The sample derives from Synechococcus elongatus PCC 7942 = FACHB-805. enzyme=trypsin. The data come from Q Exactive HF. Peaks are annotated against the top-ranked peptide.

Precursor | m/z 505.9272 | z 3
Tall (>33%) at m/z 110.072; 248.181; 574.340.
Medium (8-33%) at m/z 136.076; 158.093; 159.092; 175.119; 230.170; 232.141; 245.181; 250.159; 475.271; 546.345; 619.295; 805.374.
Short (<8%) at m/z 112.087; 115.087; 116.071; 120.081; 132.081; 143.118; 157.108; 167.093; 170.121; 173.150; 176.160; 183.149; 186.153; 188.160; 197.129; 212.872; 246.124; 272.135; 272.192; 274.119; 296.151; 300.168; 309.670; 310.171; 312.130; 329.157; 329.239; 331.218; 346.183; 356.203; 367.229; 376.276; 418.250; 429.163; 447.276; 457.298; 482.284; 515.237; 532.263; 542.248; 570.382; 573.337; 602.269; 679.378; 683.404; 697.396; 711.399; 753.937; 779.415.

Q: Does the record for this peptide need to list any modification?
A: Yes. Mods: a TMT 6/10/11-plex tag on the N-terminus.

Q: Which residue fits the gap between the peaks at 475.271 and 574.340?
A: gap=99.069; residue=valine (V); residue mass=99.068

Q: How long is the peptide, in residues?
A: Residue count: 11.

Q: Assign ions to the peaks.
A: 110.072 = immonium H | 112.087 = immonium R-NH3 | 157.108 = y1-H2O | 158.093 = y1-NH3 | 159.092 = immonium W | 175.119 = y1 | 230.170 = intact tag | 246.124 = int(WS-CO) | 272.135 = y2-NH3 | 274.119 = int(WS) | 329.157 = y3-NH3 | 331.218 = b1 | 346.183 = y3 | 356.203 = b5++ | 418.250 = b2 | 447.276 = a3 | 475.271 = b3 | 515.237 = y4-NH3 | 532.263 = y4 | 546.345 = a4 | 574.340 = b4 | 602.269 = y5-NH3 | 619.295 = y5 | 683.404 = a5 | 711.399 = b5 | 805.374 = y6

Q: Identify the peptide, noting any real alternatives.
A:
1. (+229.16)-TSGVHWSWGNR, 0.99

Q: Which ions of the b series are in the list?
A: b1, b2, b3, b4 and b5.